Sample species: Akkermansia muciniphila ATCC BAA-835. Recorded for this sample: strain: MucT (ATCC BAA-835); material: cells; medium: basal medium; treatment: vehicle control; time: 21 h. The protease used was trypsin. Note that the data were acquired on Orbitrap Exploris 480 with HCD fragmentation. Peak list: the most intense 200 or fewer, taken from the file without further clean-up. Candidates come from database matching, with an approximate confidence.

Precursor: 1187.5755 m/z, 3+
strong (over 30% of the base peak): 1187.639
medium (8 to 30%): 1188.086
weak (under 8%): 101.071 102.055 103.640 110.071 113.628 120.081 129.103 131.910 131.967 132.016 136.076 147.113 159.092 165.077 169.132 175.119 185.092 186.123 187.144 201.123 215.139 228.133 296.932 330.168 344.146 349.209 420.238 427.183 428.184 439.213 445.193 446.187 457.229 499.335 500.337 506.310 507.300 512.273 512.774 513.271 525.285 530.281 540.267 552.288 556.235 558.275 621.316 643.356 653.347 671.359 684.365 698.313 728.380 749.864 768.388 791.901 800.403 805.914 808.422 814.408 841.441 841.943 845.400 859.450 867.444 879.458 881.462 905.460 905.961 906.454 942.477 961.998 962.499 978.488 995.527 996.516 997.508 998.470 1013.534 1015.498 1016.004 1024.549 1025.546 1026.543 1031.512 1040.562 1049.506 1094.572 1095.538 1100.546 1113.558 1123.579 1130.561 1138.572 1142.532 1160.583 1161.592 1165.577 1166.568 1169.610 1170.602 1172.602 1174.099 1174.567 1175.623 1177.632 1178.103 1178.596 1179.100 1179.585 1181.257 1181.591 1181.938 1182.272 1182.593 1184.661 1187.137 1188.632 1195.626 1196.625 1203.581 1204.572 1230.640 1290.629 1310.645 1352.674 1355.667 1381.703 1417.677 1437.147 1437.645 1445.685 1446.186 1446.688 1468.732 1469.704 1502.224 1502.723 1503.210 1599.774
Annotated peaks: 147.113 is y1, 349.209 is y3, 420.238 is y4, 621.316 is y6, 768.388 is y7, 881.462 is y8, 995.527 is y9, 1094.572 is y10, 1195.626 is y11, 1310.645 is y12, 1381.703 is y13, 1468.732 is y14, 1599.774 is y15, 800.403 is y15^2, 1015.498 is y20^2, 1100.546 is y22^2, 1174.099 is y23^2, 1352.674 is y26^2, 1445.685 is y28^2, 1502.224 is y29^2, 215.139 is b2, 330.168 is b3, 445.193 is b4, 558.275 is b5, 671.359 is b6, 728.380 is b7, 129.103 is y1-H2O, 978.488 is y9-NH3, 1177.632 is y11-H2O, 1178.596 is y11-NH3, 1165.577 is y23-NH3^2, 1437.147 is y28-NH3^2, 427.183 is b4-H2O, 540.267 is b5-H2O, 653.347 is b6-H2O, 187.144 is a2, 530.281 is a5, 201.123 is int TV, 228.133 is int NI, 344.146 is int LDD, 457.229 is int LDDI, 101.071 is Imm-Q, 102.055 is Imm-E, 120.081 is Imm-F, 428.184 is b4-H2O isotope, 1016.004 is y20^2 isotope, 1196.625 is y11 isotope, 1437.645 is y28-NH3^2 isotope, 1446.186 is y28^2 isotope, 1446.688 is y28^2 2nd isotope, 1502.723 is y29^2 isotope
Candidate sequences:
1) TLDDILGEDNQFGLKSGSAMSADTVNIFNSATTK | 99%
Chemical formula: C151H242N40O57S | Precursor error: +1.6 ppm | Bonds covered: 23 of 33 | Protein: Uncharacterized protein (Amuc_0826, B2UQC4) | Position in protein: 155-188 | Protein's organism: Akkermansia muciniphila | Neutral mass: 3559.705 Da | Residues whose order the peaks leave open: T1-L2, D9-Q11, G13-L14, K15-A19, N29-S30